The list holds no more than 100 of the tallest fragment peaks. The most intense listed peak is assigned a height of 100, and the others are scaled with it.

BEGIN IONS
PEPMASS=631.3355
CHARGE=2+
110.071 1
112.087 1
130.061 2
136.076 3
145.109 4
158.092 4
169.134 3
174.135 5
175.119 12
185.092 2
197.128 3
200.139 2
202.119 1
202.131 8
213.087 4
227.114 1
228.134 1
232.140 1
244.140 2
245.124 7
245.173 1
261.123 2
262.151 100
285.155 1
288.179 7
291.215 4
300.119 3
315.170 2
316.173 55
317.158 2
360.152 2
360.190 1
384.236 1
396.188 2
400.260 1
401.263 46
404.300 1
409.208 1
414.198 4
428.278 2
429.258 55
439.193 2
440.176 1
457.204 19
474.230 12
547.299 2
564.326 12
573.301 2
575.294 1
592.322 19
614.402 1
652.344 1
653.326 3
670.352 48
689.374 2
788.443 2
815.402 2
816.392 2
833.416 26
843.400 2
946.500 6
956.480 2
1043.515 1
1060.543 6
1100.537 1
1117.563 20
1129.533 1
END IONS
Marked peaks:
y1 +R 175.119
y2 +S 262.151
y4 +PD 474.230
y5 +V 573.301
y6 +P 670.352
y7 +Y 833.416
y8 +I 946.500
y9 +N 1060.543
b1 +(itraq4)-G 202.131
b2 +N 316.173
b3 +I 429.258
b4 +Y 592.322
b5 +P 689.374
b6 +V 788.443
y1-NH3 158.092
y2-H2O 244.140
y2-NH3 245.124
y3-NH3 360.152
y4-NH3 457.204
y6-H2O 652.344
y6-NH3 653.326
y7-H2O 815.402
y7-NH3 816.392
y9-NH3 1043.515
b4-NH3 575.294
a1 174.135
a2 288.179
a3 401.263
a4 564.326
internal PV-CO 169.134
internal PD-CO 185.092
internal PV 197.128
internal NI-CO 200.139
internal PD 213.087
internal NI 228.134
internal YP 261.123
internal PDS 300.119
internal YPV 360.190
internal PVPD 409.208
Imm-R-NH3 112.087
Imm-Y 136.076
whole tag 145.109
ID: (itraq4)-GNIYPVPDSR - 0.99
Elemental formula: C53[13C]3H88N15[15N]O17
Calculated mass: 1260.6584 Da
Precursor mass error: -1.6 ppm
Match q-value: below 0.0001
Protein's organism: Mus musculus
Observed mass: 1260.656 Da

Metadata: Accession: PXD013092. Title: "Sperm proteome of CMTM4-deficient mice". This one is from Mus musculus. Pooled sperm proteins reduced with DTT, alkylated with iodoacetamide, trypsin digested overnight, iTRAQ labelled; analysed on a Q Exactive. The sample: material: sperm; itraq mix: Cmtm4 knockout and wild type. Proteins were cut into peptides with trypsin. The experiment used Q Exactive as its mass spectrometer.